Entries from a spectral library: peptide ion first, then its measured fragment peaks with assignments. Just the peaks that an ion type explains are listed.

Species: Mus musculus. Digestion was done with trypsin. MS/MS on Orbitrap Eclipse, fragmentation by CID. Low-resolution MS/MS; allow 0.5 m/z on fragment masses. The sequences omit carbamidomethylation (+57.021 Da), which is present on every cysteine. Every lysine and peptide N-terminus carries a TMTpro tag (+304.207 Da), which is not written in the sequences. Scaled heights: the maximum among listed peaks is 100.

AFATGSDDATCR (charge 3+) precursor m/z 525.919
335.4	28	y2
412.9	20	y7++
420.4	43	b6++
432.4	44	y8-H2O++
441.3	44	y8++
469.0	50	b7-H2O++
477.9	21	b7++
482.9	43	y9-H2O++
491.9	40	y9++
535.4	16	b8++
571.0	45	b9++
594.5	100	b3
622.3	70	y5
695.5	54	b4
696.5	9	b4 isotope
737.3	42	y6
752.5	18	b5
824.4	32	y7
863.4	18	y8-H2O
881.4	26	y8
Chance of being right: 0.99

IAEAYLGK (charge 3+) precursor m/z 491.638
311.2	13	y3++
392.9	6	y4++
417.9	2	b5-H2O++
426.9	76	b5++
451.3	17	y1
452.4	2	y1 isotope
474.3	3	b6-H2O++
483.4	42	b6++
508.5	100	y2
512.0	16	b7++
621.5	9	y3
689.5	14	b4
690.6	3	b4 isotope
852.5	50	b5
853.5	13	b5 isotope
Chance of being right: 0.99

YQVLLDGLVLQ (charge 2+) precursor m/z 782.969
260.2	44	y2
596.3	6	b2
644.5	9	y6
695.5	14	b3
739.4	9	y7-H2O
808.5	10	b4
904.6	11	b5-NH3
921.7	16	b5
1036.5	8	b6
1097.8	7	y10
1206.8	32	b8
1305.8	100	b9
1306.9	7	b9 isotope
Chance of being right: 0.99